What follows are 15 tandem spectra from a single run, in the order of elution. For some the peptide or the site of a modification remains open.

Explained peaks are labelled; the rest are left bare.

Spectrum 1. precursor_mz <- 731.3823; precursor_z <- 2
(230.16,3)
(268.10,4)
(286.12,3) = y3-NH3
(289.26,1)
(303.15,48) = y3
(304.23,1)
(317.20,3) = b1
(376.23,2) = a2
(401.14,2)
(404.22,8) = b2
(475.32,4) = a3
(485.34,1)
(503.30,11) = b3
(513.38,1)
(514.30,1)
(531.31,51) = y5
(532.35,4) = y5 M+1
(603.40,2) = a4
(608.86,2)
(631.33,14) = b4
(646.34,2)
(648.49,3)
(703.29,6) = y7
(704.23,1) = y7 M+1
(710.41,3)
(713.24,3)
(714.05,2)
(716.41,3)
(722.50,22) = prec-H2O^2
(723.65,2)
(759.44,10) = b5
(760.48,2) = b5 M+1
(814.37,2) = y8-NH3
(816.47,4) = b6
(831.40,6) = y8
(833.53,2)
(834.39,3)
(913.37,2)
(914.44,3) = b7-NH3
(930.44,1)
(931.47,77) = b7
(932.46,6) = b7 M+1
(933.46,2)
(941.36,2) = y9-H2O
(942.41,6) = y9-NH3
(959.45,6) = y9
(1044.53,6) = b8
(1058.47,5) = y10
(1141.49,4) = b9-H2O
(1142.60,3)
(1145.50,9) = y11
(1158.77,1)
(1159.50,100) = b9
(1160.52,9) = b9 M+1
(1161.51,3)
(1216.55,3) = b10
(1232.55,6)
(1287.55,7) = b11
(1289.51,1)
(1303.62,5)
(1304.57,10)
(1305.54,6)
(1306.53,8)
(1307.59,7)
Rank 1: (+229.16)-SSVQQGDLDGAR (high)

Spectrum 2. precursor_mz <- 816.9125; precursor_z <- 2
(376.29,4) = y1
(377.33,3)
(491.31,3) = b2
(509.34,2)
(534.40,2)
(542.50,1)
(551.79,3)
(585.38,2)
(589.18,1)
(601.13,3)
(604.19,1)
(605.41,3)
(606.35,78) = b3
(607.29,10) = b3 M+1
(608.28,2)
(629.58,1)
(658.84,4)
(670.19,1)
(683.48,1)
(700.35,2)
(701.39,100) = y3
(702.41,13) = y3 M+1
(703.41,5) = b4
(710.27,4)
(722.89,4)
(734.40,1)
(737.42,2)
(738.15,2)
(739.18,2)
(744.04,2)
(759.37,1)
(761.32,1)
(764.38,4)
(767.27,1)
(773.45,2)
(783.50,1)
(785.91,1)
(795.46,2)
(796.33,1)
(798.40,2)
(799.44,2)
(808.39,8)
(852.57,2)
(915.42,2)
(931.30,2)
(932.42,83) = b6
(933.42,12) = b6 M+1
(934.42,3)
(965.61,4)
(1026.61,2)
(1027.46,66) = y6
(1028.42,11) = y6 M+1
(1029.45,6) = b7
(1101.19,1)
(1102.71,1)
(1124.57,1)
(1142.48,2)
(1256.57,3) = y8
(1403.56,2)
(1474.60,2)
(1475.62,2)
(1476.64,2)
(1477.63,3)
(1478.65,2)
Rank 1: (+229.16)-FNDPNDPC(+125.05)K(+229.16) (high)

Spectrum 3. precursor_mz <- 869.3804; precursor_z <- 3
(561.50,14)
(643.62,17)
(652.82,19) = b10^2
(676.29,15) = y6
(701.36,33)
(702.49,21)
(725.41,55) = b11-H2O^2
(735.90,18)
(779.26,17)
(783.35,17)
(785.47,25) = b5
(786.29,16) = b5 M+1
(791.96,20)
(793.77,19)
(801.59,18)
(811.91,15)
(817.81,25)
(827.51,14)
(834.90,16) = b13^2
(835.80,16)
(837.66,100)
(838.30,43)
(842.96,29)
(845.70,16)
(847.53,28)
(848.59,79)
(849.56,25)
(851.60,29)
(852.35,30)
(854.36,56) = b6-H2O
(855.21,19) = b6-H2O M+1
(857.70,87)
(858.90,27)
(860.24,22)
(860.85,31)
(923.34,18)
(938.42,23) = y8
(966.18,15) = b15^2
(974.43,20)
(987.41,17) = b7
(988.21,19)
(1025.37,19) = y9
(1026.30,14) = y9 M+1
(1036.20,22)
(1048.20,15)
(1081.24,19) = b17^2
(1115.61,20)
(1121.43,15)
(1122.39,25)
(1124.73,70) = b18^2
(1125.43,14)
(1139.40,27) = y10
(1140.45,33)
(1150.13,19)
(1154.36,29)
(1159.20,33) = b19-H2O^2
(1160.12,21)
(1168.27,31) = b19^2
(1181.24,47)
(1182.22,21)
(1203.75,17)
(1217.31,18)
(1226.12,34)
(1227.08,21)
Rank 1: (+229.16)-NMPNVSDSETYNSDFDDSSPR (fairly high)

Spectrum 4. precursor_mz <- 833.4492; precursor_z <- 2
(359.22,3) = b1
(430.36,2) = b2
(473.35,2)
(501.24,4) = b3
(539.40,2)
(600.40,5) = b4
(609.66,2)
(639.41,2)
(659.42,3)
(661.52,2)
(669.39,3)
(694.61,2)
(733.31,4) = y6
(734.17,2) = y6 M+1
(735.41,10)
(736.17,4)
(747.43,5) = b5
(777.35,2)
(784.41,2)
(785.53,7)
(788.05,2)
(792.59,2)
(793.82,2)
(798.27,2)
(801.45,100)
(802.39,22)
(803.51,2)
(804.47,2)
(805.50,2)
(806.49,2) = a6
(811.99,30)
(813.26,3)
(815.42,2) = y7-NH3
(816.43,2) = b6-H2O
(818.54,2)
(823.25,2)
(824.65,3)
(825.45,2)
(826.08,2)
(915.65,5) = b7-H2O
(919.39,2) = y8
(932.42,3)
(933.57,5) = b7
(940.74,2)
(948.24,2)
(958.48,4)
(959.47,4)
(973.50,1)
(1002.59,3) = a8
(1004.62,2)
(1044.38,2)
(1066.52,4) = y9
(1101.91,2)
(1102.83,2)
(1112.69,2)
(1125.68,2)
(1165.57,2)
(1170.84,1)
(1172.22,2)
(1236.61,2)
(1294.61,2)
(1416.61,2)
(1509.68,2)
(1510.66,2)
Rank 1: (+229.16)-EAAVFSVPVM(+15.99)TNR (fairly high)

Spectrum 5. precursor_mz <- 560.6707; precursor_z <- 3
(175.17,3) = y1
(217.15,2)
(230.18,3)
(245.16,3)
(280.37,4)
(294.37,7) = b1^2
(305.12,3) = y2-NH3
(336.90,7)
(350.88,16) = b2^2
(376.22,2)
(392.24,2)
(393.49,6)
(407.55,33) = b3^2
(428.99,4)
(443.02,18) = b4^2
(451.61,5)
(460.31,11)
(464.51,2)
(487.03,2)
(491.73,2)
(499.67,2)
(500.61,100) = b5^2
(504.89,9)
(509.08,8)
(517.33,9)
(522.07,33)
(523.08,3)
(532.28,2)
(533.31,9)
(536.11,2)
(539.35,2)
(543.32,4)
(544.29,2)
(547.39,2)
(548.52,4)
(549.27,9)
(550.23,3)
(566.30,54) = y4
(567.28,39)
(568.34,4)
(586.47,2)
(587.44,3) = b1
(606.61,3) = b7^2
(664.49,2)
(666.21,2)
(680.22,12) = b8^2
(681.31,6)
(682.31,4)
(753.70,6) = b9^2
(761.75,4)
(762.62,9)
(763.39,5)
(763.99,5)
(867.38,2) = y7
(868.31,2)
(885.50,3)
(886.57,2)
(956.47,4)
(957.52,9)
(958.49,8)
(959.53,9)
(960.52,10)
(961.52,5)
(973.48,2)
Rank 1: (+229.16)-K(+229.16)LLADDPFFR (high)

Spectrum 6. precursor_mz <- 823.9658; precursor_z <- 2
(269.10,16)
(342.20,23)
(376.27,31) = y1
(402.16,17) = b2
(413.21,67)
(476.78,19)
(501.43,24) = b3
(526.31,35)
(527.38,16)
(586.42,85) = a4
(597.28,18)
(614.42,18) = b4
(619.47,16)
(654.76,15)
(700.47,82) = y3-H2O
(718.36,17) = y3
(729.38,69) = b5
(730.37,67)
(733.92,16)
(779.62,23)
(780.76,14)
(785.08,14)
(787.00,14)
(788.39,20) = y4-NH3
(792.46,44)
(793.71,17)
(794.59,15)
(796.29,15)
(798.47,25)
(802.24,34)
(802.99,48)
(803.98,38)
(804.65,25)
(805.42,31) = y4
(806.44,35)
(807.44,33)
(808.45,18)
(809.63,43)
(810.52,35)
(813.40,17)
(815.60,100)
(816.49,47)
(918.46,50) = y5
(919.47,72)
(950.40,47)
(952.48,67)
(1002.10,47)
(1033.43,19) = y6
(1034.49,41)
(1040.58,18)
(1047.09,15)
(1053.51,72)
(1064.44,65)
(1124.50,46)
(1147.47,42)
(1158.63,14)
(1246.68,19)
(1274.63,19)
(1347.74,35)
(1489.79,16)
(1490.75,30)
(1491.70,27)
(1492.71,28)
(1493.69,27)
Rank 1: (+229.16)-ATVLDLSC(+125.05)NK(+229.16) (fairly high)

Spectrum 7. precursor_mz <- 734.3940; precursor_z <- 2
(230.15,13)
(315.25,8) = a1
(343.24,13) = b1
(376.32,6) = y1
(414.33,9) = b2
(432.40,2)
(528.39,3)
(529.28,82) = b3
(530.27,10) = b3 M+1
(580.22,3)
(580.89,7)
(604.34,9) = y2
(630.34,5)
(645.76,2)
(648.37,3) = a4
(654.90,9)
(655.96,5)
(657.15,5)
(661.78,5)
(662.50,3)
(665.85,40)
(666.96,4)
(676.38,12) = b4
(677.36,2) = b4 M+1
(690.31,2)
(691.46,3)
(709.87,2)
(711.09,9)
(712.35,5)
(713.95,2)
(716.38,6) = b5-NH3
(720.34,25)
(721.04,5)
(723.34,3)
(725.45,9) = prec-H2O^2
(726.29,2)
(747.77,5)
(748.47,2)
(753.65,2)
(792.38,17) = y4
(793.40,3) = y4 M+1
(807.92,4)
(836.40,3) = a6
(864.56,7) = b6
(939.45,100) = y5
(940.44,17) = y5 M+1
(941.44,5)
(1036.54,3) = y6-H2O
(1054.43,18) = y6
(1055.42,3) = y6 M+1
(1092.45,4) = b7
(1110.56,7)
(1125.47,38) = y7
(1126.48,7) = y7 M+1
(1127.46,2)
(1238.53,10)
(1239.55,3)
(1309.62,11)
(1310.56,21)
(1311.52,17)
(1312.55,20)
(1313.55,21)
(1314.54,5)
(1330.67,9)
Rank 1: (+229.16)-IADFGMC(+125.05)K(+229.16) (low); else (+229.16)-LADFGMC(+125.05)K(+229.16) (low)
I/L variants: identical fragment masses.

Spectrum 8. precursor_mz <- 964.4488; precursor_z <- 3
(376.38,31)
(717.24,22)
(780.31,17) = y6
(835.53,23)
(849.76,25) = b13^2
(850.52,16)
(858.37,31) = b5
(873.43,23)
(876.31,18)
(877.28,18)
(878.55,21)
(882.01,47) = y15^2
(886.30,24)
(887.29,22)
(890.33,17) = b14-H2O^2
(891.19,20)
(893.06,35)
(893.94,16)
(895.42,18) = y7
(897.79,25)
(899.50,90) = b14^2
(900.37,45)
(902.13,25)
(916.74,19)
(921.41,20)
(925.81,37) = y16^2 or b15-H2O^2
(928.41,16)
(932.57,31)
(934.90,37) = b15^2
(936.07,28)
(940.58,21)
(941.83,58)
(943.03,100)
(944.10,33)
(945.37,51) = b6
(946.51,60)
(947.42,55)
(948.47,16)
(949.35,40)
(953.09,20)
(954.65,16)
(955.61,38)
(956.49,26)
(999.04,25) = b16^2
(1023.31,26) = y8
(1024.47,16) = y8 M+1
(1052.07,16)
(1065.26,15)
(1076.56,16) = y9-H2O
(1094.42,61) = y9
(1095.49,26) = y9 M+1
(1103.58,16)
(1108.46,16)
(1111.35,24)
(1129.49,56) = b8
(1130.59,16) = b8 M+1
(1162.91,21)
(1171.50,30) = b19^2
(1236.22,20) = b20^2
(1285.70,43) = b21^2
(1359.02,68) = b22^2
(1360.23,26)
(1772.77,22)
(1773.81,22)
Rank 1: (+229.16)-VGC(+125.05)DESPSPSEQQVAQDTEEVFR (fairly high)

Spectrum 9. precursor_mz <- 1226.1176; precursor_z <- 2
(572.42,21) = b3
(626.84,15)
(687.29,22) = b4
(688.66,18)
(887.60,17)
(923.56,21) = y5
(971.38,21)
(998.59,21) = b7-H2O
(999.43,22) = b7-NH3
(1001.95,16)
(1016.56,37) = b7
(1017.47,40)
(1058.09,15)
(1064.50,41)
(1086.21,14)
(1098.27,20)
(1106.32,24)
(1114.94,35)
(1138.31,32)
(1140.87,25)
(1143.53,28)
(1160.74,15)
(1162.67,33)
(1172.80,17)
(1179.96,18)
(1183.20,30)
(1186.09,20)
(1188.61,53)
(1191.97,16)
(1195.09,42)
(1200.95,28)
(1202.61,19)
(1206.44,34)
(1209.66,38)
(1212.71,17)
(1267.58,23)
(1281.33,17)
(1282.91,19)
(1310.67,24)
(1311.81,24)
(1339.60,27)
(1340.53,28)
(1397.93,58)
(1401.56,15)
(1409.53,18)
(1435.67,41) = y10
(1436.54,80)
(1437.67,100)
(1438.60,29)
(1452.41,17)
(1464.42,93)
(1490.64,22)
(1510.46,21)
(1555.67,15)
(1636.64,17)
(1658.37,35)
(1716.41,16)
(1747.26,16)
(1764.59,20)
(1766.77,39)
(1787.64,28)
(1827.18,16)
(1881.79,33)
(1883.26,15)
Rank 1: (+229.16)-NIDDESLPSSIQTMSC(+125.05)K(+229.16) (fairly high)

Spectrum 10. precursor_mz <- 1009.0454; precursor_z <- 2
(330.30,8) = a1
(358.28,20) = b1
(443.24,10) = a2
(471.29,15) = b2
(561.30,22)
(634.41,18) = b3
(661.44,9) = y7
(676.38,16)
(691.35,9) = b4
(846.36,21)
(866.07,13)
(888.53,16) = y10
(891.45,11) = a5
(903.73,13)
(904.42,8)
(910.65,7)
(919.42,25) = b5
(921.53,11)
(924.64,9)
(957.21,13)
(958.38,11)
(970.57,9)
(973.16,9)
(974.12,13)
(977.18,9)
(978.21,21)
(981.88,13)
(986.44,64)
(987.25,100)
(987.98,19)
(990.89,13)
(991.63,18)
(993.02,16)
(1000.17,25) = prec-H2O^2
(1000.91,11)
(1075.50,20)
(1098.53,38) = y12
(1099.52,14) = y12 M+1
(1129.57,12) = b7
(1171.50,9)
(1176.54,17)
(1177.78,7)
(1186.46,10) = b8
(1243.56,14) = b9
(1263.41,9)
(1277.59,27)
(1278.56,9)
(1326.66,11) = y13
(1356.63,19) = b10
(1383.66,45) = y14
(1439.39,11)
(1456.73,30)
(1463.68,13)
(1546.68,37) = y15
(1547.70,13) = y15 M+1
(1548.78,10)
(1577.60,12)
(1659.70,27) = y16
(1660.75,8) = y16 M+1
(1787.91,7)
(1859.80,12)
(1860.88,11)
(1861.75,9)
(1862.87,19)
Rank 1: (+229.16)-QIYGC(+125.05)PLGGIGGGTITR (high)

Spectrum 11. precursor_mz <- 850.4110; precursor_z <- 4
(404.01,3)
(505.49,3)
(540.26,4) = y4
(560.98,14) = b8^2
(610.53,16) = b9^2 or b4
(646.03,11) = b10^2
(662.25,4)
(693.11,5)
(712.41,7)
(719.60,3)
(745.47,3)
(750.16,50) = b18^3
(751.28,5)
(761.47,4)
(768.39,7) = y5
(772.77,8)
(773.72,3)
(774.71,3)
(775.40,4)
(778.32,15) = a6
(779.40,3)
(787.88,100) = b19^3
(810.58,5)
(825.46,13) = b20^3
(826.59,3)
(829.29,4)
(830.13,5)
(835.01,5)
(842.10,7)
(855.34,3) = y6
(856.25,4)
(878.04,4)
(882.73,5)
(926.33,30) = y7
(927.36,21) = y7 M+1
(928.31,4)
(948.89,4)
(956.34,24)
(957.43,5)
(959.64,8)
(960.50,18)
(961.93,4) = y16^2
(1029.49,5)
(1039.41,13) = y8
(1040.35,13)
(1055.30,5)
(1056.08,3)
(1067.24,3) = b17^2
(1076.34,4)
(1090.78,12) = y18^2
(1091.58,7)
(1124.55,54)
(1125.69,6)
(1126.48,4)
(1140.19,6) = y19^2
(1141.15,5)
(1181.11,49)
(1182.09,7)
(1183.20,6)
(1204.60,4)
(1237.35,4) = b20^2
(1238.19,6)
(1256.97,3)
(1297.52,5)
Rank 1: (+229.16)-GHEGPVWQVAWAHPMYGNILASC(+125.05)SYDR (high)

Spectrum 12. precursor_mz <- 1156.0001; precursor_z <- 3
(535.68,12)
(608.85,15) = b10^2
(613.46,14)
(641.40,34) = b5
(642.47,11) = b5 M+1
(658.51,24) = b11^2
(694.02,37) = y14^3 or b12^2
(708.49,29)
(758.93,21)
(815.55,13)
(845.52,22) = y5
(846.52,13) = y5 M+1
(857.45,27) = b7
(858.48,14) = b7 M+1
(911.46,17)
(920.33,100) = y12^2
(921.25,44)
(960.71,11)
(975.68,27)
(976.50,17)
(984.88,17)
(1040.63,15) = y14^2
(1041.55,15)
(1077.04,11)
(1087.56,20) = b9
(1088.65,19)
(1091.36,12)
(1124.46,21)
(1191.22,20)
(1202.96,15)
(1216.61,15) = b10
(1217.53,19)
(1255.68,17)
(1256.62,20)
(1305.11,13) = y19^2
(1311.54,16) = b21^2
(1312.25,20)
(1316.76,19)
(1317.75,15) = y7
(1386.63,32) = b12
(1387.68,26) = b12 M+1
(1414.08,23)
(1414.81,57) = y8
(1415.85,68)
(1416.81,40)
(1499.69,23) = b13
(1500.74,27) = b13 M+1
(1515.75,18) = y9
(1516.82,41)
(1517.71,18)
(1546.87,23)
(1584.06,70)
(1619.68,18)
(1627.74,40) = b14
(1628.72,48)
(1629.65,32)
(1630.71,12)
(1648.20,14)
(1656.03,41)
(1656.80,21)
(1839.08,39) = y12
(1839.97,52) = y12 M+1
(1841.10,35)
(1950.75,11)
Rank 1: (+229.16)-APSGVSETEEVALQPLLTPK(+229.16)DEVQLK(+229.16) (high)

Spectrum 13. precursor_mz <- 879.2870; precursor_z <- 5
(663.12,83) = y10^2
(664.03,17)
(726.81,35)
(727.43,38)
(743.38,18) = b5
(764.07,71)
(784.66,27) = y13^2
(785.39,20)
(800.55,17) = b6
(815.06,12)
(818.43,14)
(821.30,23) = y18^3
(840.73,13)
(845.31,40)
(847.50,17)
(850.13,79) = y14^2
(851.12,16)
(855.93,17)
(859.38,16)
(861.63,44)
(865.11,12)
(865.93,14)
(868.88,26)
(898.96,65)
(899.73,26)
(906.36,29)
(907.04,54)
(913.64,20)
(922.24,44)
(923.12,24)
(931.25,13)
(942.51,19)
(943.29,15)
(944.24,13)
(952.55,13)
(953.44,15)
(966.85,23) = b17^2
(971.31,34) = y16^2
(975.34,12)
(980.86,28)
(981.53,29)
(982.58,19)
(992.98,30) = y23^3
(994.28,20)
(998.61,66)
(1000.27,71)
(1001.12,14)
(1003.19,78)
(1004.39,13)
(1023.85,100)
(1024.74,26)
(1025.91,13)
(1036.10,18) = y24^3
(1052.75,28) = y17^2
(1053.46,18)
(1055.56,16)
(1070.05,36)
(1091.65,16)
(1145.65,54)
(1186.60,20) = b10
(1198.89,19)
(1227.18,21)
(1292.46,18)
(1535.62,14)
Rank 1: (+229.16)-EITGIGPSTTTETETIAK(+229.16)YEIMDGAPVK(+229.16)GESIPIR (fairly high)

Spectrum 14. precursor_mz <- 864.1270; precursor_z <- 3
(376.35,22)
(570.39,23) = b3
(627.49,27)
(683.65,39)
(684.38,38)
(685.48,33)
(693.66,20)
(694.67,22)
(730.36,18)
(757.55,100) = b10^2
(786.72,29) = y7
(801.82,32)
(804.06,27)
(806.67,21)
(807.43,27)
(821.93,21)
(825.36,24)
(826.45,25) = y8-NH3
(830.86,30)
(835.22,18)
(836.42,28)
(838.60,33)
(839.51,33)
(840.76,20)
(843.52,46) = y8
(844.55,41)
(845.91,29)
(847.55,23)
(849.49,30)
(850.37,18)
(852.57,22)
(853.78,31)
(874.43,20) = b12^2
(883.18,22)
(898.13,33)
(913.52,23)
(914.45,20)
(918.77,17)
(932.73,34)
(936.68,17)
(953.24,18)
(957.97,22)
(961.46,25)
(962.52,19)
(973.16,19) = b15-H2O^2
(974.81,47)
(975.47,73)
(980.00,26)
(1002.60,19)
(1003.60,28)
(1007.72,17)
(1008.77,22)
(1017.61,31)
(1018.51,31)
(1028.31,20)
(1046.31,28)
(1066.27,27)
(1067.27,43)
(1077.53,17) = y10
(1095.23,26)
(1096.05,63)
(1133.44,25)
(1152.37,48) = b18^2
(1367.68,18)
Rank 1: (+229.16)-IQVPNC(+125.05)DEIFYAGTGNLLLR (fairly high)

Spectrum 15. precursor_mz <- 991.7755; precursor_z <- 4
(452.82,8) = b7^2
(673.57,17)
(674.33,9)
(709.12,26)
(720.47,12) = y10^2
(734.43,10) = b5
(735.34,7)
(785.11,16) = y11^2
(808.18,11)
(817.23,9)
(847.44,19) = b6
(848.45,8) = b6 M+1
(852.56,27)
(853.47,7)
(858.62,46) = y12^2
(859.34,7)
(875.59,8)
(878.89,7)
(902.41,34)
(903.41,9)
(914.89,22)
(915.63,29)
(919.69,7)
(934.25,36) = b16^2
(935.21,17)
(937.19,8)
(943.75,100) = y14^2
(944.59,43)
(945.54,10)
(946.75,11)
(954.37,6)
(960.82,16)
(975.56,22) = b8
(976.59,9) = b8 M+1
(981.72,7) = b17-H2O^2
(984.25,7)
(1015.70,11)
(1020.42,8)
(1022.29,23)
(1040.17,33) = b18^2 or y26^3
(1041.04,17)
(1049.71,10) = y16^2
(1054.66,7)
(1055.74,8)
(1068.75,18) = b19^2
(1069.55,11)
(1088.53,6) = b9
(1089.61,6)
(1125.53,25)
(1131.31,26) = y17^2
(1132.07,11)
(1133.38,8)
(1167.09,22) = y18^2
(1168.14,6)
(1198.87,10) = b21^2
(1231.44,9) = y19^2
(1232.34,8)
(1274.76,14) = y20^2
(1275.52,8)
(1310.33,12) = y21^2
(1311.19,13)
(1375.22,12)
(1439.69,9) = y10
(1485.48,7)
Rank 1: (+229.16)-FQSAAIGALQEASEAYLVGLFEDTNLC(+125.05)AIHAK(+229.16) (high)

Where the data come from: In terms of species, the sample is from Mus musculus. The sample was digested using trypsin. Mass spectrometer LTQ Orbitrap Velos, fragmentation CID. The fragment scans are low resolution (about ±0.5 m/z).